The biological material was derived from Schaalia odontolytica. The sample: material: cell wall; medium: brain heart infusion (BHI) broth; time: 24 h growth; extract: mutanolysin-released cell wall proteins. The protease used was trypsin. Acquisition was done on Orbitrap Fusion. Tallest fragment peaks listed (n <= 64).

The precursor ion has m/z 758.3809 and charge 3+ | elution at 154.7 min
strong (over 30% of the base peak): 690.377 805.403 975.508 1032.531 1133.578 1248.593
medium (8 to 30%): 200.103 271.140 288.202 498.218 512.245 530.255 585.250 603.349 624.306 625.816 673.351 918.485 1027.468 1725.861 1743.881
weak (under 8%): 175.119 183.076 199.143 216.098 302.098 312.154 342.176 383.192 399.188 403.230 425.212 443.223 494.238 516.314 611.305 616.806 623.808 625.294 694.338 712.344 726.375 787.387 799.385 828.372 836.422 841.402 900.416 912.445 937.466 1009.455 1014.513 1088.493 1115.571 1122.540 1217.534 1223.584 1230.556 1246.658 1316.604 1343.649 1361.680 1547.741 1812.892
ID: AQAATSPVDADLTGGLDSSIDLR
Confidence: very strong
Lower-ranked matches: -
Modifications: none
Calculated monoisotopic mass: 2272.1183 Da
Precursor mass error: +1.1 ppm
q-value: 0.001
Species: Schaalia odontolytica
Precursor neutral mass: 2272.121 Da
Fragment matches:
mz,ion
175.119,y1+ +R
288.202,y2+ +L
403.230,y3+ +D
516.314,y4+ +I
603.349,y5+ +S
690.377,y6+ +S
805.403,y7+ +D
918.485,y8+ +L
975.508,y9+ +G
1032.531,y10+ +G
1133.578,y11+ +T
1246.658,y12+ +L
1361.680,y13+ +D
1547.741,y15+ +DA
1743.881,y17+ +PV
200.103,b2+ +AQ
271.140,b3+ +A
342.176,b4+ +A
443.223,b5+ +T
530.255,b6+ +S
726.375,b8+ +PV
841.402,b9+ +D
912.445,b10+ +A
1027.468,b11+ +D
673.351,y6-NH3+
787.387,y7-H2O+
1014.513,y10-H2O+
1115.571,y11-H2O+
1725.861,y17-H2O+
1812.892,y18-H2O+
183.076,b2-NH3+
425.212,b5-H2O+
512.245,b6-H2O+
1009.455,b11-H2O+
1122.540,b12-H2O+
1223.584,b13-H2O+
216.098,TGG internal
302.098,DAD internal
312.154,PVD internal
383.192,PVDA internal
399.188,SPVD internal
498.218,PVDAD internal
611.305,PVDADL internal